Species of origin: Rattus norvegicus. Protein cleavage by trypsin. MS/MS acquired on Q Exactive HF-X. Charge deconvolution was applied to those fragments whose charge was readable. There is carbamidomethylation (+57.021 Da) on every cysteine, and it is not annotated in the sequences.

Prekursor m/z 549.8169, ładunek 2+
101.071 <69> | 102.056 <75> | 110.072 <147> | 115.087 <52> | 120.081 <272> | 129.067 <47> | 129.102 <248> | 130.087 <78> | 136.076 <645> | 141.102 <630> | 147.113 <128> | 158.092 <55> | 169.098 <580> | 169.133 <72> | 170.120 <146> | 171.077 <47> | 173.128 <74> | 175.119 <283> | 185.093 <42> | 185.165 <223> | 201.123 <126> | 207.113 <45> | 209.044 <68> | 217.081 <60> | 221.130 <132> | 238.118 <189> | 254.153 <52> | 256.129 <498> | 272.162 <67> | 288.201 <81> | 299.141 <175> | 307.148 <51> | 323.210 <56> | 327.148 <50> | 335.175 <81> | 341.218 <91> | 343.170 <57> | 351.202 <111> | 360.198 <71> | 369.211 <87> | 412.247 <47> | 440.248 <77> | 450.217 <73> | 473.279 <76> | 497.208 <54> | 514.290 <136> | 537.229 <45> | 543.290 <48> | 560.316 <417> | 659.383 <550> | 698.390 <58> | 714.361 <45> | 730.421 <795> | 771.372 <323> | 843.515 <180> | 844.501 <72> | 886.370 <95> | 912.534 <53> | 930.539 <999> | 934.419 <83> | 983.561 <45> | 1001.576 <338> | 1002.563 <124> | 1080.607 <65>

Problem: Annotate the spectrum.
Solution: 101.071 (imm Q), 141.102 (a2), 158.092 (y1-NH3), 169.098 (b2), 173.128 (int. SL-CO), 175.119 (y1), 201.123 (int. SL), 238.118 (b3-H2O), 256.129 (b3), 272.162 (int. ASL), 341.218 (a4), 343.170 (y3-NH3), 351.202 (b4-H2O), 360.198 (y3), 369.211 (b4), 440.248 (b5), 473.279 (y4), 543.290 (y5-NH3), 560.316 (y5), 659.383 (y6), 730.421 (y7), 843.515 (y8), 912.534 (y9-H2O), 930.539 (y9), 983.561 (y10-H2O), 1001.576 (y10)

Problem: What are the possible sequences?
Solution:
1) PASLAVSLGQR, probability 99%

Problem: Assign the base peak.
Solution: m/z 930.539 represents y9, namely the last 9 residues (SLAVSLGQR), charge 1+.

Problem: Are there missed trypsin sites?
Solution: Zero missed sites.